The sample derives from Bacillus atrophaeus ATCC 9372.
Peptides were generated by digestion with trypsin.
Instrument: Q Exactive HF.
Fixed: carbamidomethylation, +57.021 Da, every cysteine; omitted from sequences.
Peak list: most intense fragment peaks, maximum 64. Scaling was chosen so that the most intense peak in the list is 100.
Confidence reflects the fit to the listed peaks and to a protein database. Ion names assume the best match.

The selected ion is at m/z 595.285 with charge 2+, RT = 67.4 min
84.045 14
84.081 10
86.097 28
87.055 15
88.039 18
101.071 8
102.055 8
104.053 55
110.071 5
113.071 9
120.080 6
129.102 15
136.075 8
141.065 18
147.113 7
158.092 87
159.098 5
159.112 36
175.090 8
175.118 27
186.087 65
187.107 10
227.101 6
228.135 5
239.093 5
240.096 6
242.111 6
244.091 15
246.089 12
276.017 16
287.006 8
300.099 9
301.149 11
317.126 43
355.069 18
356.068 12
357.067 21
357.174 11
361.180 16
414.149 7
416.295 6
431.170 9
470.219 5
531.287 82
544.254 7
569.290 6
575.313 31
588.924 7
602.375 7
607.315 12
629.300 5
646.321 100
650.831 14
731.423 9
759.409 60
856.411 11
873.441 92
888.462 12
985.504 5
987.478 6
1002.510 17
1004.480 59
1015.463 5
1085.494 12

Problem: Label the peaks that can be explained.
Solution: [(175.118, "y1 +R"), (361.180, "y3 +GE"), (531.287, "y5 +GL"), (646.321, "y6 +D"), (873.441, "y8 +NI"), (1004.480, "y9 +M"), (186.087, "b2 +NA"), (317.126, "b3 +M"), (431.170, "b4 +N"), (544.254, "b5 +I"), (856.411, "y8-NH3"), (300.099, "b3-NH3"), (87.055, "a1"), (158.092, "a2"), (228.135, "NI internal"), (246.089, "MN internal"), (357.174, "GLGE internal"), (84.045, "imm. E-H2O"), (86.097, "imm. L/I"), (88.039, "imm. D"), (102.055, "imm. E"), (104.053, "imm. M"), (159.098, "a2 M+1")]

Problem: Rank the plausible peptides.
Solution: NAMNIDGLGER
Confidence: firm, 99%
Could also be: none in contention

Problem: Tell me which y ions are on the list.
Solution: y1, y3, y5, y6, y8 and y9.

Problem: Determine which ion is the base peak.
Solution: The identity of the m/z 646.321 peak is y6: the last 6 residues (DGLGER), charge 1+.